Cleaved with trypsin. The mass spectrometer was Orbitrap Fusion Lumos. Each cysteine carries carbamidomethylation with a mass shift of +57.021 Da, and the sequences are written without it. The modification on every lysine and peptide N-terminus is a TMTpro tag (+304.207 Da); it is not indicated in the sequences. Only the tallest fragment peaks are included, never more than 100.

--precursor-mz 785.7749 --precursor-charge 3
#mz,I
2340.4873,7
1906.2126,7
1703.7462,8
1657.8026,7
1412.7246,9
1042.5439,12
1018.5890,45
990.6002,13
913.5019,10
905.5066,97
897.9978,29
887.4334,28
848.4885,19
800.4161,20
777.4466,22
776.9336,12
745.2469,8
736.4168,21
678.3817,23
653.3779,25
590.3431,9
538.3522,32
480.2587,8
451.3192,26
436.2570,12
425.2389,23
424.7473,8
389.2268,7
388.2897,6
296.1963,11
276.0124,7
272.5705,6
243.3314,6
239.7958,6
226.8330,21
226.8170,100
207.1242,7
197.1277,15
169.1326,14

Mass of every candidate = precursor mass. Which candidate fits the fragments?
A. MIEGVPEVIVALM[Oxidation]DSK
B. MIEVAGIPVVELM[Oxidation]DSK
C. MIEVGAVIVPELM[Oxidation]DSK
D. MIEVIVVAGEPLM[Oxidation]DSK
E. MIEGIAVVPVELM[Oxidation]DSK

B, MIEVAGIPVVELM[Oxidation]DSK. The matched b and y ions number 7 for A, 12 for B, 10 for C, 8 for D and 10 for E.

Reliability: 99%
Labelled peaks:
m/z 905.5066: b6
m/z 1018.5890: b7
m/z 538.3522: y2
m/z 451.3192: y1
m/z 653.3779: y3
m/z 425.2389: PVVE internal
m/z 678.3817: b3
m/z 777.4466: b4
m/z 736.4168: y4-CH4SO
m/z 800.4161: y4
m/z 848.4885: b5
m/z 197.1277: PV internal
m/z 169.1326: PV-CO internal
m/z 990.6002: a7
m/z 436.2570: b1
m/z 1042.5439: y6
m/z 296.1963: PVV internal
m/z 913.5019: y5